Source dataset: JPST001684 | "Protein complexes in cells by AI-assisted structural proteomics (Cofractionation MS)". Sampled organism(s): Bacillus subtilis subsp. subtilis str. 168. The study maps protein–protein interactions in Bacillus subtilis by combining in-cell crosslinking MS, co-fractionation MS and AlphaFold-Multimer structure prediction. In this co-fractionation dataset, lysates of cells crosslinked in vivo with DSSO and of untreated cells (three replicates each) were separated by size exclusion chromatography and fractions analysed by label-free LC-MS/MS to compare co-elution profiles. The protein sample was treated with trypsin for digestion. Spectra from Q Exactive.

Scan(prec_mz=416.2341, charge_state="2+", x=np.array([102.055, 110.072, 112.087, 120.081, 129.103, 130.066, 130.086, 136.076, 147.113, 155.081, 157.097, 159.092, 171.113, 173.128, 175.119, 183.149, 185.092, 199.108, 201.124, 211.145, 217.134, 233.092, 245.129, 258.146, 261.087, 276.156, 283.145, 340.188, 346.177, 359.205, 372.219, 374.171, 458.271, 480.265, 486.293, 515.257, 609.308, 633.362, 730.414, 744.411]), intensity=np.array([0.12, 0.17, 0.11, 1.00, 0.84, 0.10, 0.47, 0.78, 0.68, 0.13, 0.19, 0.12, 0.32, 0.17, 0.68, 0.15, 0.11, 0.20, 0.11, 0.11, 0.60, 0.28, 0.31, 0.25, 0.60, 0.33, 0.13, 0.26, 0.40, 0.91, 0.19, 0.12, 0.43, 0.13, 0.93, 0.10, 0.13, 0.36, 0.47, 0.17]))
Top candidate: TPFPIEK (99%)
Modifications: none
Explained intensity: 57%
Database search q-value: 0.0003
Order not shown by the fragments: P4-I5
Fragment ions: 120.081 is imm(F); 486.293 is y4; 129.103 is y1-H2O; 147.113 is y1; 217.134 is PF-CO internal; 730.414 is y6; 130.086 is y1-NH3; 346.177 is b3; 633.362 is y5; 276.156 is y2; 171.113 is a2; 245.129 is PF internal; 340.188 is PIE internal; 258.146 is y2-H2O; 199.108 is b2; 183.149 is PI-CO internal; 102.055 is imm(E); 211.145 is PI internal